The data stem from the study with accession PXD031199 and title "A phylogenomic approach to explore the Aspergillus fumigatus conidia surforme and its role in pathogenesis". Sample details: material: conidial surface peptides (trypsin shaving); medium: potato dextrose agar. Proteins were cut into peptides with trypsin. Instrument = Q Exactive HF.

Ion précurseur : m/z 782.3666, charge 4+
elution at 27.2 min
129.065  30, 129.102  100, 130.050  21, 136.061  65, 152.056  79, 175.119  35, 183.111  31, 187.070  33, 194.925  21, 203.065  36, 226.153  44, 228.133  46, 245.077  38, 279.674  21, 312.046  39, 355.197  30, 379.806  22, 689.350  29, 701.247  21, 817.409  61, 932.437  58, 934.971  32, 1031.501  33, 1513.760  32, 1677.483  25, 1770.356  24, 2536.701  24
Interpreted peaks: 175.119 -> y1; 689.350 -> y6; 817.409 -> y7; 932.437 -> y8; 1031.501 -> y9; 1513.760 -> y13; 129.065 -> b2; 228.133 -> b3; 355.197 -> PKE internal
Proposed peptide: GAVSDEGEEDAGAAPKEPEKQVDQGEAKER
How sure: 90%
Not ruled out: none
Calculated mass: 3125.4385 Da; Precursor mass error: -0.4 ppm; Bonds covered: 8 of 29; Precursor neutral mass: 3125.437 Da